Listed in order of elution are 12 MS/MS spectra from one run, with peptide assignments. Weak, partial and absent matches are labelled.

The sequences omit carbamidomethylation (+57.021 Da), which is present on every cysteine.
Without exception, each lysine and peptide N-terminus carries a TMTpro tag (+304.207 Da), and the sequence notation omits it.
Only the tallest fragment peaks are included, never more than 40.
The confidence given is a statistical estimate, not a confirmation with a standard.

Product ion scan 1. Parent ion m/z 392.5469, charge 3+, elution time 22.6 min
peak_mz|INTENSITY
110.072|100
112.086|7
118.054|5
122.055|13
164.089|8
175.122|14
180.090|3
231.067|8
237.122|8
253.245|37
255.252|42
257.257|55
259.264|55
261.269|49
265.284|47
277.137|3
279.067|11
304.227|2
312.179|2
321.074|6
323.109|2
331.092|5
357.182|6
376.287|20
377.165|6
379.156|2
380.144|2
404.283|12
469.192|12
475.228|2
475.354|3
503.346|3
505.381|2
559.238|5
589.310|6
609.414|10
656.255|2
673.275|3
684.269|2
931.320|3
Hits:
  VVNSCHR	98%
PTMs: only the fixed ones
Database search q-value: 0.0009
Protein's organism: Cricetulus griseus
Fragment ions: 110.072 [Imm-H], 112.086 [Imm-R-NH3], 175.122 [y1], 312.179 [y2], 376.287 [a1], 404.283 [b1], 475.354 [a2], 503.346 [b2], 559.238 [y4], 656.255 [y5-NH3], 673.275 [y5]

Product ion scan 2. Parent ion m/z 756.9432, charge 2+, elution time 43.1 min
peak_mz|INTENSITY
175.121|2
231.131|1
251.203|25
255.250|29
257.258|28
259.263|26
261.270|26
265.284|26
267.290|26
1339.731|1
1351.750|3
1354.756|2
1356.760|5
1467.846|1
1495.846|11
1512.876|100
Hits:
  STMGKPQR	60%
Fragment ions: 175.121 [y1], 1512.876 [precursor]

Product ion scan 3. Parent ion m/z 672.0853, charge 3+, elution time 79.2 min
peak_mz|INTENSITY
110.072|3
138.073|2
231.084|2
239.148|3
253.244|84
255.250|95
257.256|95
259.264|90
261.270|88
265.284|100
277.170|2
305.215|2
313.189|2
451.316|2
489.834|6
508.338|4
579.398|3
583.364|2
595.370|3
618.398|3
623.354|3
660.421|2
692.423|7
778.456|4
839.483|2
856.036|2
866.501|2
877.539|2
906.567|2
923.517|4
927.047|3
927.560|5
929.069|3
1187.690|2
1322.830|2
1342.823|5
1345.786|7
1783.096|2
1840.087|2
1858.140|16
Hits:
  KQLLGSSPSGK	90%
PTMs: only the fixed ones
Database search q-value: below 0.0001
Fragment ions: 305.215 [intact tag], 451.316 [y1], 489.834 [b3++], 508.338 [y2], 595.370 [y3], 618.398 [b6++], 692.423 [y4], 866.501 [y6], 923.517 [y7], 1322.830 [b7]

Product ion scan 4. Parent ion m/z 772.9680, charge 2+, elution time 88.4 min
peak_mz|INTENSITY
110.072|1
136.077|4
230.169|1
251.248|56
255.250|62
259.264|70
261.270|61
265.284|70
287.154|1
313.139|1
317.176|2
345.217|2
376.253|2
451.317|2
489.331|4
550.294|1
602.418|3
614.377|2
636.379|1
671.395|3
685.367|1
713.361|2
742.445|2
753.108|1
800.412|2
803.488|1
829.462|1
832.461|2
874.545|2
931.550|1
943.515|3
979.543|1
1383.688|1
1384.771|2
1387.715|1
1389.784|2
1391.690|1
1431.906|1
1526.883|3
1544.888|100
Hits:
  AIINSAGYK	90%
PTMs: only the fixed ones
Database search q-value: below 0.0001
Protein's organism: Cricetulus griseus
Fragment ions: 136.077 [Imm-Y], 376.253 [b1], 451.317 [y1], 489.331 [b2], 602.418 [b3], 614.377 [y2], 671.395 [y3], 742.445 [y4], 803.488 [b5], 829.462 [y5], 874.545 [b6], 931.550 [b7], 943.515 [y6]

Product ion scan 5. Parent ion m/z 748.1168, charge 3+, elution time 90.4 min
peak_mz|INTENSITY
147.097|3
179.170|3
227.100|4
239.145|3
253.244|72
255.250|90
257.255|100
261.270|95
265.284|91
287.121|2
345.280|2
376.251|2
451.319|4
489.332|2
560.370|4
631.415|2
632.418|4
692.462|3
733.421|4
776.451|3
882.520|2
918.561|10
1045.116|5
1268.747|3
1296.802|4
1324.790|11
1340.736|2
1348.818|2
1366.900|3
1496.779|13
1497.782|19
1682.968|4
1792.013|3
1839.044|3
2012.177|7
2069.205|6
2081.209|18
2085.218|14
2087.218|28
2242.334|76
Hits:
  ALAATCKPELQK	90%
PTMs: only the fixed ones
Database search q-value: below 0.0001
Protein's organism: Cricetulus griseus
Fragment ions: 376.251 [b1], 451.319 [y1], 489.332 [b2], 560.370 [b3], 631.415 [b4], 692.462 [y3], 918.561 [y5], 1324.790 [b7], 1682.968 [y9], 1792.013 [b11], 2242.334 [precursor]

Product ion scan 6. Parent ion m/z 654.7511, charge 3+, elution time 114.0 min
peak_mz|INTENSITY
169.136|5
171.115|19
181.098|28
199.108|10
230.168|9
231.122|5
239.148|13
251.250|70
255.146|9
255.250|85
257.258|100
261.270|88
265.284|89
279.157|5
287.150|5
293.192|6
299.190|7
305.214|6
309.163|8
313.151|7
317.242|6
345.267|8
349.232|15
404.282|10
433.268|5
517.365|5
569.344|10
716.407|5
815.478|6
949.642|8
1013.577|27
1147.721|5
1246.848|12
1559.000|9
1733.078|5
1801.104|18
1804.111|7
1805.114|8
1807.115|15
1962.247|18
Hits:
  VLKPTVFPTVPR	90%
PTMs: only the fixed ones
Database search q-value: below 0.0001
Protein's organism: Cricetulus griseus
Fragment ions: 255.146 [y2-NH3], 305.214 [intact tag], 404.282 [b1], 517.365 [b2], 569.344 [y5], 716.407 [y6], 815.478 [y7], 1013.577 [y9], 1246.848 [b6], 1962.247 [precursor]

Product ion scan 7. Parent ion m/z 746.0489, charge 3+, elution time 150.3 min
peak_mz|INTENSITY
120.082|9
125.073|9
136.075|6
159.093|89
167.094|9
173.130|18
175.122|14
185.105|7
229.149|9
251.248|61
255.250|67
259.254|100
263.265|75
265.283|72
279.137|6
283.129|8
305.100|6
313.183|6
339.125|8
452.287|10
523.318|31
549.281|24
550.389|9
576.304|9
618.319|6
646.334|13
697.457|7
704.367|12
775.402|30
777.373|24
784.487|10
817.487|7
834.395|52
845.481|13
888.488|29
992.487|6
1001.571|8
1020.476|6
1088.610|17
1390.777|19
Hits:
  EDPMGWQSLLAQTVSNR	99%
PTMs: only the fixed ones
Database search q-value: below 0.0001
Fragment ions: 159.093 [Imm-W], 549.281 [b2], 576.304 [y5], 646.334 [b3], 704.367 [y6], 775.402 [y7], 777.373 [b4], 834.395 [b5], 888.488 [y8], 1001.571 [y9], 1020.476 [b6], 1088.610 [y10]

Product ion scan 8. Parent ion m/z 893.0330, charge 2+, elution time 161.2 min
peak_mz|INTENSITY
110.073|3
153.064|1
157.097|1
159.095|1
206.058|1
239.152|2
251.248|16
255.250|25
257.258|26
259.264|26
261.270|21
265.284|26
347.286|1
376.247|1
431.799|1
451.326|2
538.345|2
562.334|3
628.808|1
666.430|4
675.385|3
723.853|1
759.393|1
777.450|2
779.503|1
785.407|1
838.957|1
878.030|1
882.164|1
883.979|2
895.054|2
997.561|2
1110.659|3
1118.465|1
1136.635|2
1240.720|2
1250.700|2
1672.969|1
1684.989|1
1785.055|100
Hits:
  AWLLSMIQSK	90%
PTMs: only the fixed ones
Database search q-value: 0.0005
Fragment ions: 159.095 [Imm-W], 376.247 [b1], 451.326 [y1], 538.345 [y2], 562.334 [b2], 779.503 [y4], 997.561 [y6], 1110.659 [y7]

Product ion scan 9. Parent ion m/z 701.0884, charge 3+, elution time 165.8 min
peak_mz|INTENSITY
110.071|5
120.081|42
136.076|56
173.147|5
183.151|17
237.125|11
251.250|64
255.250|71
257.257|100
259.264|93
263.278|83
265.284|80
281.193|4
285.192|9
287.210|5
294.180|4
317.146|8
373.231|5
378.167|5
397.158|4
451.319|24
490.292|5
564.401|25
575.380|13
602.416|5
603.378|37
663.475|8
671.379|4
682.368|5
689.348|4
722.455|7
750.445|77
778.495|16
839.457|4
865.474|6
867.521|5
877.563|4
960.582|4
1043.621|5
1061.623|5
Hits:
  QGIFPITYVDVLK	99%
PTMs: only the fixed ones
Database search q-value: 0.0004
Fragment ions: 120.081 [Imm-F], 136.076 [Imm-Y], 378.167 [internal YVD], 451.319 [y1], 490.292 [b2], 564.401 [y2], 575.380 [a3], 603.378 [b3], 663.475 [y3], 689.348 [internal PITYVD], 750.445 [b4], 778.495 [y4], 877.563 [y5], 960.582 [b6], 1043.621 [b7-H2O], 1061.623 [b7]

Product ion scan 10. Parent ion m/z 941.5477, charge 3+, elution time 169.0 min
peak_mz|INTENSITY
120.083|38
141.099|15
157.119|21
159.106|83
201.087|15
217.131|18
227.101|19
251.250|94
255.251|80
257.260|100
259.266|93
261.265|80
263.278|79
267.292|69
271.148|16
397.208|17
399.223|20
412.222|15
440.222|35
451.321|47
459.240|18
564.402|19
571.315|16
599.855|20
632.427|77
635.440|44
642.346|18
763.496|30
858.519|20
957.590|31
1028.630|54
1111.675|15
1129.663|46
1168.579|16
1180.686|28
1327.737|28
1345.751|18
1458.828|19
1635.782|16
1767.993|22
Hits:
  ITIPEVATSELVQTCLQAIK	99%
PTMs: only the fixed ones
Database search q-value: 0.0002
Protein's organism: Cricetulus griseus
Fragment ions: 397.208 [internal PEVA], 451.321 [y1], 564.402 [y2], 632.427 [b3], 635.440 [y3], 763.496 [y4], 858.519 [b5], 957.590 [b6], 1028.630 [b7], 1111.675 [b8-H2O], 1129.663 [b8], 1327.737 [b10-H2O], 1345.751 [b10], 1458.828 [b11]

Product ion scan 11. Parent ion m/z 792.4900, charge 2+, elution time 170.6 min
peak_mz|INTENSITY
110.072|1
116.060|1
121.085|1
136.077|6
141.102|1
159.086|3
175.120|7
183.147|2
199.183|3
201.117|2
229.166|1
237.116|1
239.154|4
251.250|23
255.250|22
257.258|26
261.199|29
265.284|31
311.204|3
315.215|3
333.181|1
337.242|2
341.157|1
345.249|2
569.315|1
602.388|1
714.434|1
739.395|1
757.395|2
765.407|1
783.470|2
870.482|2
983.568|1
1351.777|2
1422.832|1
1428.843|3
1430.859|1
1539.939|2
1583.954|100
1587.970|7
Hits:
  TYSTLISLLLR	90%
PTMs: only the fixed ones
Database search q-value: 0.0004
Protein's organism: Cricetulus griseus
Fragment ions: 136.077 [Imm-Y], 175.120 [y1], 569.315 [b2], 739.395 [b4-H2O], 757.395 [b4], 783.470 [precursor-H2O++], 870.482 [b5], 983.568 [b6], 1583.954 [precursor]

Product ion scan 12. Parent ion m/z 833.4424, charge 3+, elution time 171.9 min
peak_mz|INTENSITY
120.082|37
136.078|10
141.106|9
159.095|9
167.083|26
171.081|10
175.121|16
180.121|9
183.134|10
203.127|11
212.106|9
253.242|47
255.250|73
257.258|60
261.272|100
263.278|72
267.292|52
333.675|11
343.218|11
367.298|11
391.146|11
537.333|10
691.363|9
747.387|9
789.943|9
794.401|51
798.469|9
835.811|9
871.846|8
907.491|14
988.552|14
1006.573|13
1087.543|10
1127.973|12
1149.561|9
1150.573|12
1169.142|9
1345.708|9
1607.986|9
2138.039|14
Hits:
  TMEQIVFPVPNICEFLTR	90%
PTMs: only the fixed ones
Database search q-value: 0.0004
Fragment ions: 120.082 [Imm-F], 175.121 [y1], 794.401 [b4], 907.491 [b5], 988.552 [b6-H2O], 1006.573 [b6], 1149.561 [y9], 1150.573 [y9 M+1], 1345.708 [y11]

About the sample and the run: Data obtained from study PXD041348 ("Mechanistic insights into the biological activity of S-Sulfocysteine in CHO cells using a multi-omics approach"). The sample comes from Cricetulus griseus. Recorded for this sample: run type: fraction series; strain: CHO-K1 GS; material: cells; extract: tryptic peptides, high pH reversed-phase fraction; fraction: fraction 4. For digestion, trypsin was used. Data were collected on timsTOF Pro.